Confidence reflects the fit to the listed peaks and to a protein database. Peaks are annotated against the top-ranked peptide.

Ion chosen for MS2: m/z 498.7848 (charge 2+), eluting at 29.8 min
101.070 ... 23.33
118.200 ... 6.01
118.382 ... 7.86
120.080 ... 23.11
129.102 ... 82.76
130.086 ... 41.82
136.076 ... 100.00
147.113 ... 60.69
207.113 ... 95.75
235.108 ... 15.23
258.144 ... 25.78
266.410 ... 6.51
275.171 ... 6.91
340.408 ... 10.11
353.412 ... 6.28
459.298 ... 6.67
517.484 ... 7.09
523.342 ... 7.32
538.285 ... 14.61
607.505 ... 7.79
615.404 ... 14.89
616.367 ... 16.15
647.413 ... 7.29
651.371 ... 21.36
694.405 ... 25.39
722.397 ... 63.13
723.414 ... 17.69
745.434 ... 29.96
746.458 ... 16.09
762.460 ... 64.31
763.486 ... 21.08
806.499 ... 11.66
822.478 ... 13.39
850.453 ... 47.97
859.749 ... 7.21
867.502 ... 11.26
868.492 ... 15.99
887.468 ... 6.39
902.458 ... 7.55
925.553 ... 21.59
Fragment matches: 147.113 y1 +K, 275.171 y2 +Q, 459.298 y4 +LA, 615.404 y5 +R, 762.460 y6 +F, 235.108 b2 +AY, 538.285 b4 +FR, 651.371 b5 +L, 722.397 b6 +A, 850.453 b7 +Q, 129.102 y1-H2O, 130.086 y1-NH3, 258.144 y2-NH3, 745.434 y6-NH3, 207.113 a2, 694.405 a6, 101.070 Q immonium, 120.080 F immonium, 136.076 Y immonium
Leading candidate: AYFRLAQK
P(correct): 99%
Mods: none
Chemical formula: C47H73N13O11
Calculated monoisotopic mass: 995.5553 Da
Intensity explained: 77%
Bonds covered: 6 of 7
Protein match: DnaJ homolog subfamily C member 13 (DNAJC13, O75165)
Protein positions: 1323-1330
Species: Homo sapiens
Neutral mass: 995.555 Da
Residues the ladder does not order: A1-Y2

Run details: organism=Homo sapiens. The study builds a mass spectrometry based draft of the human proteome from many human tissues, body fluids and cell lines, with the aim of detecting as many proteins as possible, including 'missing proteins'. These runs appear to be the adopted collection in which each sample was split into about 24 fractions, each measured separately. Digestion of the proteins employed trypsin. Fragmentation used: HCD.